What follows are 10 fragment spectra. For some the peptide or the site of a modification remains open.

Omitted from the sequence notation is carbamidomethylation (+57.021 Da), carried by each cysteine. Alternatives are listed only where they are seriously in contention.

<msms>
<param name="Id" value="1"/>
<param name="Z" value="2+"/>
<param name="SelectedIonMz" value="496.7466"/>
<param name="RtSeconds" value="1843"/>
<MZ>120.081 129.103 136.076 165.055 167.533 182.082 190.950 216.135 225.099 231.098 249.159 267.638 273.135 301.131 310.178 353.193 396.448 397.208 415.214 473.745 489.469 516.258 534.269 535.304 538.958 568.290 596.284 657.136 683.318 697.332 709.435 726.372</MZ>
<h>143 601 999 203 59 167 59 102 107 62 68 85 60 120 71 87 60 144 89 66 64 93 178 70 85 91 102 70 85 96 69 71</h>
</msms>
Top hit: not identified

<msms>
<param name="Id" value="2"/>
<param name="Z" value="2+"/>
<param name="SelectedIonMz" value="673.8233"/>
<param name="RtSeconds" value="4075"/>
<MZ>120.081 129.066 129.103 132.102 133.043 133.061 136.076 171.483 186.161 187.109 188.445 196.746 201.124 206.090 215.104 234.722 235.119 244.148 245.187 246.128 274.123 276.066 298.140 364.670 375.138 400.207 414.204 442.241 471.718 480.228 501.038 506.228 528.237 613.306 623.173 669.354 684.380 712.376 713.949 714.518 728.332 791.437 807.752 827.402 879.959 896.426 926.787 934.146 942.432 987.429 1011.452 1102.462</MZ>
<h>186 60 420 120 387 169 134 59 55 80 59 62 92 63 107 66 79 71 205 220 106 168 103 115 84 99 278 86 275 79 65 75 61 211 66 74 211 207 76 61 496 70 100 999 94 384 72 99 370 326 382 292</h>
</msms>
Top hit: DPRSTGNVDCLL, 0.90
Precursor error: +1.8 ppm; Species: Trichoplusia ni
Assigned peaks: 132.102 [y1]; 245.187 [y2]; 728.332 [b7]; 364.670 [b7^2]; 827.402 [b8]; 414.204 [b8^2]; 942.432 [b9]; 471.718 [b9^2]; 1102.462 [b10]; 442.241 [int. PRST]; 613.306 [int. PRSTGN]; 133.043 [immonium C(cam)]

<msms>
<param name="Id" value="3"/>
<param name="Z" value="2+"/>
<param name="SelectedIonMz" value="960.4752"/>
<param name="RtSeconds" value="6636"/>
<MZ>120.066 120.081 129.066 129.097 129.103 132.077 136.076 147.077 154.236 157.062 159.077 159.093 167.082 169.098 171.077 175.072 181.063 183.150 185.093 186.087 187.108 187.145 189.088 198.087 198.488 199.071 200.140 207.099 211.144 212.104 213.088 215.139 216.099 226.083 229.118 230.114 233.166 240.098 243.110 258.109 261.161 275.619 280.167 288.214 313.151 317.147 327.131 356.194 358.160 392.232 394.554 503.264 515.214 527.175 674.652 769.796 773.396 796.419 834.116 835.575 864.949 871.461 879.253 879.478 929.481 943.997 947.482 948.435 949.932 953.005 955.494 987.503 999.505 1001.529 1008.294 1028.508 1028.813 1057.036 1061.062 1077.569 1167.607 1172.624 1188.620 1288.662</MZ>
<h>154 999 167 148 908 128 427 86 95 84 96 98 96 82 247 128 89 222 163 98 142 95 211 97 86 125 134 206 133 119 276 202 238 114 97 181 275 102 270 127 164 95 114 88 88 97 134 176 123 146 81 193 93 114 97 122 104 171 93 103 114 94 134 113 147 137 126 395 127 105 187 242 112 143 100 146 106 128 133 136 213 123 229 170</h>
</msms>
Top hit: unidentified

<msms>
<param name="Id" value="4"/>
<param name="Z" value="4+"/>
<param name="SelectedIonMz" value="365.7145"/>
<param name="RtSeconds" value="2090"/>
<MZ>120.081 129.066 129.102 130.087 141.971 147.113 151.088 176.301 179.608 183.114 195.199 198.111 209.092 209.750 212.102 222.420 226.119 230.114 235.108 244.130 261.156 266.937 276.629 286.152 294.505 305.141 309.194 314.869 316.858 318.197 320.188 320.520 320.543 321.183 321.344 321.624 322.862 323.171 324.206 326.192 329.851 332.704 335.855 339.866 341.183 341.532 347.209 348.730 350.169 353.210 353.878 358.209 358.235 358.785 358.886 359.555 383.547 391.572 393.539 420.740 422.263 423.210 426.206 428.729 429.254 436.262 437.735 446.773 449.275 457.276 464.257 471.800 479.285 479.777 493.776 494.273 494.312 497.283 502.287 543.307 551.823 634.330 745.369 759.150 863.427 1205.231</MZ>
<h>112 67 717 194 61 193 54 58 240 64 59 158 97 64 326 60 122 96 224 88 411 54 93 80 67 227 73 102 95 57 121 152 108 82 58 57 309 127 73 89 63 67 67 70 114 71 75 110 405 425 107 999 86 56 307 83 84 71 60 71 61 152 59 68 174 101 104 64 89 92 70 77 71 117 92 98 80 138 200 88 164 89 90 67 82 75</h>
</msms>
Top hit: DFRSKKIQVPNK, 0.90
Precursor error: -1.2 ppm; Species: Trichoplusia ni
Assigned peaks: 147.113 [y1]; 261.156 [y2]; 358.209 [y3]; 179.608 [y3^2]; 457.276 [y4]; 634.330 [b5]; 502.287 [b8^2]; 551.823 [b9^2]; 129.102 [y1-18]; 130.087 [y1-17]; 244.130 [y2-17]; 341.183 [y3-17]; 429.254 [b7-18^2]; 493.776 [b8-17^2]; 543.307 [b9-17^2]; 235.108 [a2]; 120.081 [immonium F]

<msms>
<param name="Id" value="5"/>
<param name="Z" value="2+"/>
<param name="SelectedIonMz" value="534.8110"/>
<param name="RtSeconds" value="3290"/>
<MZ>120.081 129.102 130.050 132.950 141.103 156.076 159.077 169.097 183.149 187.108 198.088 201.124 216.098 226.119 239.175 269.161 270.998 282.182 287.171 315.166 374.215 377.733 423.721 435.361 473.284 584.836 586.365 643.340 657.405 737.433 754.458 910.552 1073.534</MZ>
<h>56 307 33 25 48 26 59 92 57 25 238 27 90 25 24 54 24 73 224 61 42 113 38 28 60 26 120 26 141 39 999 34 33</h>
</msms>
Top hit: DAKPLLGAQR, 0.85 or other, 0.15
Precursor error: -1.2 ppm; Species: Trichoplusia ni
Assigned peaks: 374.215 [y3]; 657.405 [y6]; 754.458 [y7]; 377.733 [y7^2]; 315.166 [b3]; 737.433 [y7-17]; 159.077 [a2]; 287.171 [a3]

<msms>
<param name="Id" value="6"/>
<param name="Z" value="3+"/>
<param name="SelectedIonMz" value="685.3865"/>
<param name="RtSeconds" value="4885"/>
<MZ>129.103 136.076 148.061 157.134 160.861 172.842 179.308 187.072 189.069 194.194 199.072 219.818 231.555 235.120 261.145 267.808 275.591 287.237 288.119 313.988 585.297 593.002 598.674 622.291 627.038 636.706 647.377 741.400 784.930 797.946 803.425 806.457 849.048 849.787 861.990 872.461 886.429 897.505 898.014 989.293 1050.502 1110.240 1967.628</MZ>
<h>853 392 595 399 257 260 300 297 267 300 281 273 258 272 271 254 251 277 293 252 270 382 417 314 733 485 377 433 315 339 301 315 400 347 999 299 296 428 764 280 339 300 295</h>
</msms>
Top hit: DMLKRVEPLRNELKALE, 0.90
Precursor error: +1.1 ppm; Species: Trichoplusia ni
Assigned peaks: 148.061 [y1]; 261.145 [y2]; 872.461 [b7]; 741.400 [b12^2]; 797.946 [b13^2]; 861.990 [b14^2]; 897.505 [b15^2]; 898.014 [b15^2 isotope]

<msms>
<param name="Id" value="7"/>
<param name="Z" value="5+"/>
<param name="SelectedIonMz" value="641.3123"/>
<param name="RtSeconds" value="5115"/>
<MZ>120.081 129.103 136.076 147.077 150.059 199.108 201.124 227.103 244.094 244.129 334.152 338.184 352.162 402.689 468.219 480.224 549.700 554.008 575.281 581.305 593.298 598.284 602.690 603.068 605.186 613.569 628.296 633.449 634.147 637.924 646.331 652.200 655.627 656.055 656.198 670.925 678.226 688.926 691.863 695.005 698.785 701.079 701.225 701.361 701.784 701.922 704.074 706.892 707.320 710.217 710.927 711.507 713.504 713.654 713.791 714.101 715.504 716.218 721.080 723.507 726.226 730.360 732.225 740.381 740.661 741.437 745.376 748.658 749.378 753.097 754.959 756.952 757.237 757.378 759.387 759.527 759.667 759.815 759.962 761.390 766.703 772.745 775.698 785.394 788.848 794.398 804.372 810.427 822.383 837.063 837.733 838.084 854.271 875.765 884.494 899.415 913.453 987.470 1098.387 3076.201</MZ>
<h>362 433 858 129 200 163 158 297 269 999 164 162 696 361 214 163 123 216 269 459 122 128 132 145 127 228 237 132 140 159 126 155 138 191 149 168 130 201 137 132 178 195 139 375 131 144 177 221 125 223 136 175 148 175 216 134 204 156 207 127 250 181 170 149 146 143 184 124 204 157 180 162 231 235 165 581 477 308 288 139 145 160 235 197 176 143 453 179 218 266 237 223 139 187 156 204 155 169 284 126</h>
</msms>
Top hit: DVHPEPFHINSMGDVDHRQLPSLLSHPQ, 0.90
Precursor error: -5.1 ppm; Species: Trichoplusia ni
Assigned peaks: 147.077 [y1]; 244.129 [y2]; 468.219 [y4]; 581.305 [y5]; 706.892 [y12^2]; 794.398 [y21^3]; 875.765 [y23^3]; 352.162 [b3]; 822.383 [b7]; 480.224 [b8^2]; 788.848 [b14^2]; 775.698 [b20^3]; 837.063 [b22^3]; 227.103 [y2-17]; 334.152 [b3-18]; 804.372 [b7-18]; 402.689 [b7-18^2]; 628.296 [b11-18^2]; 338.184 [int. LSH]; 120.081 [immonium F]

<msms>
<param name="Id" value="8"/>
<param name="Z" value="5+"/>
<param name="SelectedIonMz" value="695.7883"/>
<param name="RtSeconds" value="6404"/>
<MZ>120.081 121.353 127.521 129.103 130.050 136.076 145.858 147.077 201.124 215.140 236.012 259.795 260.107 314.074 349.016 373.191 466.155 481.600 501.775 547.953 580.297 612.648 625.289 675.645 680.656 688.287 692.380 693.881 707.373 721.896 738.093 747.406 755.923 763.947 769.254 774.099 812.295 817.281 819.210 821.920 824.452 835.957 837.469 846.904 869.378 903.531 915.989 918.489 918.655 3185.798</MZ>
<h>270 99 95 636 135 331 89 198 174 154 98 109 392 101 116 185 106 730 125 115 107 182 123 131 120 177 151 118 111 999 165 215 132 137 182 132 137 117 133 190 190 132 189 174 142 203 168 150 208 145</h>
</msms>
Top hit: MQIFVKTLTGKTITLEVEPSDTIENVKAKIQ, 0.60 or other, 0.40
Assigned peaks: 147.077 [y1]; 721.896 [y13^2]; 481.600 [y13^3]; 835.957 [y15^2]; 260.107 [b2]; 373.191 [b3]; 130.050 [y1-17]; 692.380 [precursor-17^5]; 120.081 [immonium F]

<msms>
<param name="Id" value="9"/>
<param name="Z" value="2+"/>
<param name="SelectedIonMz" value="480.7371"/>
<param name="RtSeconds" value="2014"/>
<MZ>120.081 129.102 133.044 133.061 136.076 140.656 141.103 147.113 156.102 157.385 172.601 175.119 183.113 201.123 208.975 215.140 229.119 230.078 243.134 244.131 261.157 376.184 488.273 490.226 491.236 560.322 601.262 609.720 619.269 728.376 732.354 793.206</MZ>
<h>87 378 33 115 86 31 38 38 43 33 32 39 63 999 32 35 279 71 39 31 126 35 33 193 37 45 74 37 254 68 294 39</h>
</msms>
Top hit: DLLENDNK, 0.99
Precursor error: +3.8 ppm
Assigned peaks: 147.113 [y1]; 261.157 [y2]; 376.184 [y3]; 490.226 [y4]; 619.269 [y5]; 732.354 [y6]; 229.119 [b2]; 129.102 [y1-18]; 244.131 [y2-17]; 601.262 [y5-18]; 201.123 [a2]; 215.140 [int. LE-28]; 230.078 [int. ND]; 243.134 [int. LE]

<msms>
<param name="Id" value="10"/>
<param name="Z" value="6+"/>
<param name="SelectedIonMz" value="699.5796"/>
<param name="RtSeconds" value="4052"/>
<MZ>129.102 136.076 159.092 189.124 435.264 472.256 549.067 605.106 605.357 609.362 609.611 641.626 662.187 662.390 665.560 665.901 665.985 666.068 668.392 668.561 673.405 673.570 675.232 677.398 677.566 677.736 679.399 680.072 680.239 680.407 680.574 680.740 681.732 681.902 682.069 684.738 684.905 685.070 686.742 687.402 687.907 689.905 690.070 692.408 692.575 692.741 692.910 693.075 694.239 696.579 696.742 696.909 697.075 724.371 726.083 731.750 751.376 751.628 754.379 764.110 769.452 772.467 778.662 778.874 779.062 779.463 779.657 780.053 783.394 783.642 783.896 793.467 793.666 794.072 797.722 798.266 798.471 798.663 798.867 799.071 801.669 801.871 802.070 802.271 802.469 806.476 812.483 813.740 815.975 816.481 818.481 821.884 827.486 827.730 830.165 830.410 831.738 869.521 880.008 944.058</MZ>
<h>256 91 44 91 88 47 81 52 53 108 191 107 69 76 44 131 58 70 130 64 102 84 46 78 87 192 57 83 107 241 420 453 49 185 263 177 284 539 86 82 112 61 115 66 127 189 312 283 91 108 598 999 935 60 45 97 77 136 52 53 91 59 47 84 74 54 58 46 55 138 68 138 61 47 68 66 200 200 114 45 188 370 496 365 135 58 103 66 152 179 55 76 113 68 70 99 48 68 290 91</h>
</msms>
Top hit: DFGPRRGRDVARLRSIVLQLKQSGVRPKHPPRTTKVA, 0.60 or other, 0.40
Assigned peaks: 189.124 [y2]; 772.467 [y7]; 869.521 [y8]; 435.264 [y8^2]; 815.975 [y15^2]; 880.008 [y16^2]; 944.058 [y17^2]; 680.407 [y36^6]; 731.750 [b19^3]; 769.452 [b20^3]; 696.579 [precursor-18^6]; 696.742 [precursor-17^6]; 680.574 [y36^6 isotope]; 680.740 [y36^6 2nd isotope]; 696.909 [precursor-17^6 isotope]; 697.075 [precursor-17^6 2nd isotope]; 816.481 [y15^2 isotope]

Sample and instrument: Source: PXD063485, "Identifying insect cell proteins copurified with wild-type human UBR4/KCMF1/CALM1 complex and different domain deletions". Source species: Trichoplusia ni. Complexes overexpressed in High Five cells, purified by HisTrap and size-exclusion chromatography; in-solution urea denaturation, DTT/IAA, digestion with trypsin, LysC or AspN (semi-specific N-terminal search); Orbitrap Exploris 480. Experimental condition: strain: High Five cells; material: purified recombinant human UBR4/KCMF1/CALM1 complex with copurified insect proteins; extract: HisTrap affinity and size-exclusion purification. Enzymatic digestion was performed using Asp-N. Recorded with HCD fragmentation (instrument: Orbitrap Exploris 480).